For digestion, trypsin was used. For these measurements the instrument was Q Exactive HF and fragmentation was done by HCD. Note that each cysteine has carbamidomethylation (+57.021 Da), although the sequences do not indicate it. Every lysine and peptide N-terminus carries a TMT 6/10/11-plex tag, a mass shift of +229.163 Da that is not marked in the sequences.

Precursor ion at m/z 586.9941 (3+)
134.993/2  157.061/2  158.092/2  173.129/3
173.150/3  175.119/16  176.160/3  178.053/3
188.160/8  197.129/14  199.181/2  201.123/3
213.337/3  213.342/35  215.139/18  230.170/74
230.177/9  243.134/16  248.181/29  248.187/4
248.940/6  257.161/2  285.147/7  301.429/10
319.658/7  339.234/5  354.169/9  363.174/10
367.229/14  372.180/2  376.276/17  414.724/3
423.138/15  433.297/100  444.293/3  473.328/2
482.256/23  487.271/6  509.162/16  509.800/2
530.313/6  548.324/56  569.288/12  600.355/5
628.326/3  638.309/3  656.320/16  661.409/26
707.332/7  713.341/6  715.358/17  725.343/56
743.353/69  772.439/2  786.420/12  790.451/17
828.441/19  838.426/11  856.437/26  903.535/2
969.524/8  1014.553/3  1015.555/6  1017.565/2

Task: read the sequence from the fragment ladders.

The precursor sits at m/z 586.9941 with charge 3+, so the neutral mass is 1757.960 Da.

Start at 19.018 (water plus a proton) and follow the y series from the C-terminus:
y1 376.276: +357.258 = K(+229.16)
y2 433.297: +57.021 = G
y3 548.324: +115.027 = D
y4 661.409: +113.085 = L/I
y5 790.451: +129.042 = E
y6 903.535: +113.084 = L/I
MH+ - last y ion: 855.43 = a gap, not read here

Reading the b ions from the N-terminus, with a proton (1.007) as the start:
b1 367.229: +366.222 = H with the terminal +229.16
b2 482.256: +115.027 = D
b3 569.288: +87.032 = S
b4 656.320: +87.032 = S
b5 743.353: +87.033 = S
b6 856.437: +113.084 = L/I
b7 969.524: +113.087 = L/I

Answer: the peptide is HDSSSILELDGK, with calculated mass 1757.957 Da. Caveat: nothing in these steps tells L from I.

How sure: 99%
Fragment matches:
376.276 → y1
433.297 → y2
548.324 → y3
661.409 → y4
790.451 → y5
903.535 → y6
367.229 → b1
482.256 → b2
569.288 → b3
285.147 → b3^2
656.320 → b4
743.353 → b5
372.180 → b5^2
856.437 → b6
969.524 → b7
530.313 → y3-H2O
772.439 → y5-H2O
638.309 → b4-H2O
319.658 → b4-H2O^2
725.343 → b5-H2O
363.174 → b5-H2O^2
838.426 → b6-H2O
339.234 → a1
628.326 → a4
715.358 → a5
828.441 → a6
173.129 → int. SI-CO
201.123 → int. SI
215.139 → int. LE-CO
243.134 → int. LE
230.170 → whole tag